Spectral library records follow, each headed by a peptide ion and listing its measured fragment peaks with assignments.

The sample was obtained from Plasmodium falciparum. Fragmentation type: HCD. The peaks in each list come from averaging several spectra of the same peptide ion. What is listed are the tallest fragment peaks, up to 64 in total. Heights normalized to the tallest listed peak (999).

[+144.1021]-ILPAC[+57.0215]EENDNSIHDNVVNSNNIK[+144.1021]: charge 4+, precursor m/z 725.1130
102.055  198 (E immonium)
110.072  214 (H immonium)
129.103  69
133.044  183 (C(cam) immonium)
133.061  44
136.076  220
145.109  238 (whole tag)
147.113  46
157.061  43
169.098  42 (int PA)
175.120  51
184.072  75 (int NS-H2O)
185.056  51
199.072  83
200.140  68 (int NI-CO)
202.083  133 (int NS)
212.068  71
214.120  45 (int NV)
226.083  53 (int EN-H2O)
228.135  54 (int NI)
228.183  68
229.094  93 (int NN)
230.078  104 (int ND)
230.199  76 (a1)
234.670  70
241.083  58 (int EE-H2O)
244.094  54 (int EN)
253.094  87 (int HD)
258.194  200 (b1)
259.094  52 (int EE)
290.082  63 (int C[+57.0215]E)
291.216  999 (y1)
299.100  54
301.201  61
329.129  52 (int PAC[+57.0215])
367.138  98 (int HDN)
371.279  466 (b2)
402.249  43
404.301  357 (y2)
405.260  68
413.143  41
438.212  43
458.172  59 (int PAC[+57.0215]E)
466.207  77 (int HDNV)
501.318  57 (y3-NH3)
518.345  263 (y3)
539.370  369 (b4)
608.392  132
615.364  47 (y4-NH3)
632.388  108 (y4)
633.382  63 (y4 13C)
699.405  92 (b5)
702.397  54 (y5-NH3)
719.422  128 (y5)
816.439  115 (y6-NH3)
828.447  89 (b6)
833.465  181 (y6)
876.907  59 (b14^2)
925.419  60 (b15-NH3^2)
932.534  41 (y7)
933.929  167 (b15^2)
957.489  45 (b7)
969.965  43
983.463  84 (b16^2)
ID confidence: 99%

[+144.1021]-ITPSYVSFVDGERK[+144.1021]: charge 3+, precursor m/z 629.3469
110.071  48
136.076  510 (Y immonium)
145.109  999 (whole tag)
157.097  183 (int PS-CO)
167.082  140 (int PS-H2O)
169.097  49 (int VS-H2O)
171.113  115 (int TP-CO)
175.119  59
185.092  252 (int PS)
187.108  38 (int VS)
199.108  134 (int TP)
223.108  116 (int SY-CO)
224.162  92 (y2^2)
228.182  46
230.198  165 (a1)
235.145  103
251.103  118 (int SY)
258.194  211 (b1)
268.129  96 (int TPS-H2O)
286.140  107 (int TPS)
291.215  380 (y1)
317.194  639 (y4^2)
330.145  244 (int PSY-H2O)
332.162  42
343.173  44 (int GER)
348.156  300 (int PSY)
359.242  142 (b2)
361.183  135
419.230  118
421.210  63
430.290  63 (y2-NH3)
431.194  73
447.225  75 (int PSYV)
447.317  106 (y2)
449.204  70 (int TPSY)
489.279  69
497.777  55 (y7^2)
525.317  93 (b4-H2O)
541.291  118 (y8^2)
543.327  120 (b4)
548.274  41
549.274  112
590.827  84 (y9^2)
616.355  117 (y4-NH3)
623.345  61 (precursor-H2O^3)
633.381  577 (y4)
672.359  64 (y10^2)
678.396  53 (a5)
688.380  100 (b5-H2O)
706.392  104 (b5)
715.875  77 (y11^2)
731.381  71 (y5-NH3)
748.408  169 (y5)
764.401  247 (y12^2)
805.459  46 (b6)
814.926  100 (y13^2)
830.454  41 (y6-NH3)
847.477  130 (y6)
871.969  41
874.479  45 (b7-H2O)
994.546  97 (y7)
1064.558  61 (y8-NH3)
1081.577  268 (y8)
1180.647  126 (y9)
ID confidence: 99%

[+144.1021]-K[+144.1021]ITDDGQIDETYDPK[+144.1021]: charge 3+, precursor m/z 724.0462
136.076  12 (Y immonium)
145.108  40 (whole tag)
228.182  17
237.122  15
291.214  135 (y1)
301.199  14
370.257  85 (y2-H2O)
373.736  95 (b4^2)
386.265  30
388.267  999 (y2)
417.306  15 (b1)
422.243  15 (b5-H2O^2)
430.246  14
430.748  15
431.249  199 (b5^2)
459.268  12
459.760  42 (b6^2)
467.272  13
468.273  141
500.785  13
501.351  66
503.294  12 (y3)
509.290  13
509.791  117
514.784  29 (b7-H2O^2)
522.787  20
523.288  22
523.789  279 (b7^2)
530.391  22 (b2)
557.819  29
566.334  13
571.819  10 (b8-NH3^2)
580.332  35 (b8^2)
585.278  17 (y14^3)
588.384  25
613.431  14 (b3-H2O)
628.839  19 (b9-H2O^2)
629.332  47 (b9-NH3^2)
636.844  10
637.341  18
637.844  184 (b9^2)
666.357  19 (y4)
675.414  28
702.368  22 (b10^2)
714.870  22
746.464  44 (b4)
767.406  21 (y5)
771.339  11
861.488  67 (b5)
896.448  15 (y6)
918.513  32 (b6)
975.519  11
1011.478  17 (y7)
1046.571  42 (b7)
ID confidence: 99%

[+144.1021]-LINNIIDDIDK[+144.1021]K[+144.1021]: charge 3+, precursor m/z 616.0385
110.071  155
127.086  105
129.101  196
130.064  113
136.076  451
143.081  116
145.109  256 (whole tag)
157.097  88
169.133  85
173.091  168
173.526  138
175.118  178
229.118  82
282.208  255 (y2^2)
283.140  85
291.214  999 (y1)
348.236  128
362.250  134
374.251  94
390.283  151
392.261  385
396.264  294 (y4^2)
402.246  135
404.297  155
419.310  177
422.254  184
436.266  126
442.278  109
444.291  119
453.778  166 (y5^2)
456.292  148
470.345  125
485.321  92 (b3)
491.331  228
516.225  340
516.269  89
521.247  265
521.775  105
531.289  139
535.339  115
553.357  117
556.284  111
563.330  164
563.410  383 (y2)
571.370  106
579.728  137
581.351  238 (b4-H2O)
588.325  82
600.309  106
602.365  117
618.304  105
620.373  157
634.332  281
652.414  341
662.325  303
671.319  123
687.353  119
691.319  145
712.445  111 (b5)
719.442  216
732.397  153
747.424  83
807.421  167
918.446  112
ID confidence: 99%